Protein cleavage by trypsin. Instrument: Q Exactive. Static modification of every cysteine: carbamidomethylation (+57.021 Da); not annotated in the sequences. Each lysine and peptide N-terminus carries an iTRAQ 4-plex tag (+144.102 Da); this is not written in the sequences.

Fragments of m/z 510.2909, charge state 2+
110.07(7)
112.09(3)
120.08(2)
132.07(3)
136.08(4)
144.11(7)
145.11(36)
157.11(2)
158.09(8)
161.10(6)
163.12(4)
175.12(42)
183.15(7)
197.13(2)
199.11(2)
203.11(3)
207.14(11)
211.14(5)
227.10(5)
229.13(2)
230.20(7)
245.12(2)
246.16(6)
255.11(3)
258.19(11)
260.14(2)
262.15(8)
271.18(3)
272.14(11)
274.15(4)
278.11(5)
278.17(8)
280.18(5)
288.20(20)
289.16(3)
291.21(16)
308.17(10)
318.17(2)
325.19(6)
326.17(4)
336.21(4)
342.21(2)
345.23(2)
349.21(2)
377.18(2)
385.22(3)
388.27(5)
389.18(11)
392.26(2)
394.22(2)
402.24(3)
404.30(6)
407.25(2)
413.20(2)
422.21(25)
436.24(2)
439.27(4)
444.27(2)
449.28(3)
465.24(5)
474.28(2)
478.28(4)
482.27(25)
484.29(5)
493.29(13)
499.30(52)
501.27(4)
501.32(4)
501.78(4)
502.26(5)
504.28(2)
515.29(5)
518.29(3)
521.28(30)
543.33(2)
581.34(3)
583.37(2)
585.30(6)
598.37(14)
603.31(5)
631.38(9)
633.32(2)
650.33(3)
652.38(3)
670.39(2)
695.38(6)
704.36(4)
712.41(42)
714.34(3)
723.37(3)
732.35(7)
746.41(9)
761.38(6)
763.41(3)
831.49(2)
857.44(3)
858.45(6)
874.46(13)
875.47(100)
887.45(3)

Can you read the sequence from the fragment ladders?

The precursor m/z of 510.2909 at charge 2+ translates to a neutral mass of 1018.567 Da.

y ions: C-terminus first, starting mass water plus a proton (19.018):
y1 175.12: +156.10 = R
y2 289.16: +114.04 = N
y3 402.24: +113.08 = L/I
y4 499.30: +97.06 = P
y5 598.37: +99.07 = V
y6 712.41: +114.04 = N
How far from the last y ion to MH+? 307.16 = Y with the terminal +144.10

b series, N-terminal residue first, counted from a proton (1.007):
b1 308.17: +307.16 = Y with the terminal +144.10
b2 422.21: +114.04 = N
b3 521.28: +99.07 = V

Record: peptide YNVPLNR, matched; mass 1018.568 Da, calculated. Note that the steps do not separate L from I.

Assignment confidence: very strong, 99%
Annotation:
499.30	y4+
175.12	y1+
712.41	y6+
145.11	whole tag
521.28	b3+
482.27	y4-NH3+
422.21	b2+
598.37	y5+
493.29	a3+
272.14	y2-NH3+
308.17	b1+
158.09	y1-NH3+
695.38	y6-NH3+
325.19	int. PLN
280.18	a1+
501.78	precursor-NH3++
136.08	Y immonium
112.09	R-NH3 immonium
581.34	y5-NH3+
385.22	y3-NH3+
289.16	y2+
402.24	y3+
394.22	a2+
157.11	y1-H2O+